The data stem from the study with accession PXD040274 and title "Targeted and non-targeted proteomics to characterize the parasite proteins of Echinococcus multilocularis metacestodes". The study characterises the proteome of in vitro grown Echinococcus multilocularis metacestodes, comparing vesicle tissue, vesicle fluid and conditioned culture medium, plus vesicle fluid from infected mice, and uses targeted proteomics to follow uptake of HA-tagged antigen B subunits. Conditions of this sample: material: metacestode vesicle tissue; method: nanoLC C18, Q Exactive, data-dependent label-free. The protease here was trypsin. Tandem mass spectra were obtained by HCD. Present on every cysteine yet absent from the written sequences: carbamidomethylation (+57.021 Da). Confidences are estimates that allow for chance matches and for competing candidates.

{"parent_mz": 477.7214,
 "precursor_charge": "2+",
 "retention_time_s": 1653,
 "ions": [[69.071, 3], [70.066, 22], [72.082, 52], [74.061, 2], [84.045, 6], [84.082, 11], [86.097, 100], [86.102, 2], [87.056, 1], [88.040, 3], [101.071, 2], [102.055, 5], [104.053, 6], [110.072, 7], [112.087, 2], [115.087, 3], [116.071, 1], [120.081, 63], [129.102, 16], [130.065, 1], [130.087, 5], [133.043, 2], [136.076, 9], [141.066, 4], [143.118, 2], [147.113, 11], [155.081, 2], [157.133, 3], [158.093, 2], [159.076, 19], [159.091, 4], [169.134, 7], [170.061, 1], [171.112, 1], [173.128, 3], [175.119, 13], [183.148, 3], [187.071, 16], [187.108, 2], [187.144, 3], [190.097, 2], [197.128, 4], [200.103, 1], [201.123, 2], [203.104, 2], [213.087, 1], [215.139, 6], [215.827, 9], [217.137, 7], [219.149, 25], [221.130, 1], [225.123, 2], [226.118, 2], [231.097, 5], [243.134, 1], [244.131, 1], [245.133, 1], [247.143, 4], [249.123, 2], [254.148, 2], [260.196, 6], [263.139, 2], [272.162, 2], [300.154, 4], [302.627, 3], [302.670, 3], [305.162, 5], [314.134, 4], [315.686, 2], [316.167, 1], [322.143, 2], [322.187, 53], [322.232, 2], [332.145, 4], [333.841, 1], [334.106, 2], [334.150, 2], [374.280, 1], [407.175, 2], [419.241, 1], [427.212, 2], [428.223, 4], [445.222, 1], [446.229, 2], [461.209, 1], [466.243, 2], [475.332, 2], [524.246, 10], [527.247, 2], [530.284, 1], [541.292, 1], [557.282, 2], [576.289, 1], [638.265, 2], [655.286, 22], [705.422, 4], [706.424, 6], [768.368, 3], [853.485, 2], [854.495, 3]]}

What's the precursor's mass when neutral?
Subtract 1.00728 from the m/z and multiply the result by 2: 953.428 Da.

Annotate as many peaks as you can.
immonium L/I = 86.097 | a1 = 88.040 | immonium M = 104.053 | immonium R-NH3 = 112.087 | immonium F = 120.081 | y1-NH3 = 158.093 | a2 = 159.076 | y1 = 175.119 | b2 = 187.071 | int. IM-CO = 217.137 | int. IM = 245.133 | a3 = 272.162 | b3 = 300.154 | y2-NH3 = 305.162 | int. AIM = 316.167 | y2 = 322.187 | int. MSD = 334.106 | y4 = 524.246 | y5-NH3 = 638.265 | y5 = 655.286 | y6 = 768.368

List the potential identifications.
DAIMSDFR (very strong, 99%)

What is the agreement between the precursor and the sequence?
Error +0.6 ppm vs. calculated m/z 477.7211.